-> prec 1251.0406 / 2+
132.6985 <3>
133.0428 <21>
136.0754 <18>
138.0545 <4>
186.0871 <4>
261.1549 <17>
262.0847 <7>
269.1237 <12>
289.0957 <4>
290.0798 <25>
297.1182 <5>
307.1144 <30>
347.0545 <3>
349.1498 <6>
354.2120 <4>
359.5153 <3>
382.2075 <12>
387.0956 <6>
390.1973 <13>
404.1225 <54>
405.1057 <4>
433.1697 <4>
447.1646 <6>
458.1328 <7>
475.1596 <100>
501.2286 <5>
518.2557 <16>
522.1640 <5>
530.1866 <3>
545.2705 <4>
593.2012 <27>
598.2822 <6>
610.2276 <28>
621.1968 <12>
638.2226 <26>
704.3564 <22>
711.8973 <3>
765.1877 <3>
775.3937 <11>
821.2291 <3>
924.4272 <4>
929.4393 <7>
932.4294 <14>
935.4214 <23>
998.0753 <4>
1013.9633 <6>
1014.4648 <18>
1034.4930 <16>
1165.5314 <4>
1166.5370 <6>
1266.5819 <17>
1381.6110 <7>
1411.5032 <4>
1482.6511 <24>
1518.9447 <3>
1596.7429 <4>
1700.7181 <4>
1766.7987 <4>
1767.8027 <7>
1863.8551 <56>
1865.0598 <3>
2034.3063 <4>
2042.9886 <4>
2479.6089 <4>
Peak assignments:
261.1549	y(3) +GGK
390.1973	y(4) +E
518.2557	y(5) +Q
704.3564	y(7) +SV
775.3937	y(8) +A
935.4214	y(9) +C[Carbamidomethyl]
1034.4930	y(10) +V
1165.5314	y(11) +M
1266.5819	y(12) +T
1381.6110	y(13) +D
1482.6511	y(14) +T
1766.7987	y(17) +GNI
1863.8551	y(18) +P
932.4294	y(18)^2
1013.9633	y(19)^2 +Y
290.0798	b(2) +C[Carbamidomethyl]E
404.1225	b(3) +N
475.1596	b(4) +A
638.2226	b(5) +Y
501.2286	y(5)-NH3
387.0956	b(3)-NH3
458.1328	b(4)-NH3
621.1968	b(5)-NH3
133.0428	a(1)
262.0847	a(2)
447.1646	a(4)
610.2276	a(5)
186.0871	internal NA
269.1237	internal PGN
349.1498	internal NAY
382.2075	internal PGNI
598.2822	internal PGNITD
136.0754	immonium Y
1166.5370	y(11)+i
1767.8027	y(17)+i
Likeliest peptide: C[Carbamidomethyl]ENAYPGNITDTMVC[Carbamidomethyl]ASVQEGGK
ID confidence: firm
PTMs: carbamidomethylation on C1 and carbamidomethylation on C15
Elemental formula: C101H161N29O39S3
Precursor error: -0.1 ppm
Share of listed intensity explained: 78%
Bond coverage: 16 of 22
Protein: Kallikrein-11 (KLK11, Q9UBX7)
Residues: 206-228
Measured neutral mass: 2500.067 Da
Order not shown by the fragments: C1-E2, G7-I9, S17-V18, G21-K23

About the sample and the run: Sample species: Homo sapiens. Proteolysis: trypsin. Dissociation method: HCD.